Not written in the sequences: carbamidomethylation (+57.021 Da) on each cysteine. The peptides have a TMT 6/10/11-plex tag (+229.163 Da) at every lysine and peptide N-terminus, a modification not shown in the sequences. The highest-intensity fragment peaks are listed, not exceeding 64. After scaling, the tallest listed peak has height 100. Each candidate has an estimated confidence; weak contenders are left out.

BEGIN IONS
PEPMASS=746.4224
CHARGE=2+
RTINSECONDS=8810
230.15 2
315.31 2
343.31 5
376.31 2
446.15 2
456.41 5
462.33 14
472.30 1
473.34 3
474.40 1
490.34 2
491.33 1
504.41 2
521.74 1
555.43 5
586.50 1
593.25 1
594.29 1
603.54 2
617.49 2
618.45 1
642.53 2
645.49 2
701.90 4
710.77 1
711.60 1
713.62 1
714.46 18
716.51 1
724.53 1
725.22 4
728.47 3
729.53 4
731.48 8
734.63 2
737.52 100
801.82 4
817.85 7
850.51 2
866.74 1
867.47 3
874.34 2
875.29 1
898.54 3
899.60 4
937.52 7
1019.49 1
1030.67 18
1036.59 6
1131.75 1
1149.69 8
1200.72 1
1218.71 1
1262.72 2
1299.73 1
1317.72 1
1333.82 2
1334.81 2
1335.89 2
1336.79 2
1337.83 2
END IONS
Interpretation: LLVSSWDTSVR, probability 99%
Modifications: only the fixed ones
Mass error: +0.4 ppm
Bond coverage: 6 of 10
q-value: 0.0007
Protein's organism: Homo sapiens
Observed mass: 1490.830 Da
Peptide ends: one end was not made by the enzyme
Order taken from the database: W6-D7, T8-S9, V10-R11
Fragment matches: b2+ at 456.41, y4+ at 462.33, b3+ at 555.43, b5+ at 729.53, prec-H2O++ at 737.52, b6-NH3+ at 898.54, y8+ at 937.52, b7+ at 1030.67, y9+ at 1036.59, y10+ at 1149.69, b9+ at 1218.71

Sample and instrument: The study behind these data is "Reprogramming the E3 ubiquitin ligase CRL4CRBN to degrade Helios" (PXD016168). In terms of species, the sample is from Homo sapiens. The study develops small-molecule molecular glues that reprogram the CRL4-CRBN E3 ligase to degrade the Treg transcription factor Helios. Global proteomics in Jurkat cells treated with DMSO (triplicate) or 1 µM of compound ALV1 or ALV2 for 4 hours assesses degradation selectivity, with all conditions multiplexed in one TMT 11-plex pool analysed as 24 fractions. The sample: run type: fraction series; strain: Jurkat; material: cells; health: T-cell acute lymphoblastic leukemia cell line; time: 4 hours; tmt channels: vehicle (DMSO) x3, ALV1 1 µM, ALV2 1 µM; fraction: 13. Enzyme: trypsin. Instrument used: Orbitrap Fusion Lumos. Fragmentation used: CID. Low-resolution MS/MS; allow 0.5 m/z on fragment masses.